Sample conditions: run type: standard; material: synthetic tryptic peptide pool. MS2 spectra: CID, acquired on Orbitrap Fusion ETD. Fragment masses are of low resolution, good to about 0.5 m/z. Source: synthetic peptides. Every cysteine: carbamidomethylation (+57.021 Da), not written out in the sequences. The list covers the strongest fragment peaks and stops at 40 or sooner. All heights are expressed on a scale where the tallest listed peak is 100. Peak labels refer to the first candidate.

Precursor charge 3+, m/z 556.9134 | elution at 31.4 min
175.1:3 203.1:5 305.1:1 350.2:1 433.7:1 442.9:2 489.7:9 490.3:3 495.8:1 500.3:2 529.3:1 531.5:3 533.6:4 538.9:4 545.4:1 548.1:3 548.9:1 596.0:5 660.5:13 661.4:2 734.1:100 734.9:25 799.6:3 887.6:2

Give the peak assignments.
531.5,y(8) 2+
596.0,y(9) 2+
660.5,y(10) 2+
734.1,y(11) 2+
489.7,y(11) 3+
799.6,y(12) 2+
533.6,y(12) 3+
203.1,b(2)
350.2,b(3)

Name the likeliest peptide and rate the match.
* AMFEEAYSNYCKR: 0.99

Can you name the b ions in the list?
b2 and b3.

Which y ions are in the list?
y8, y9, y10, y11 and y12.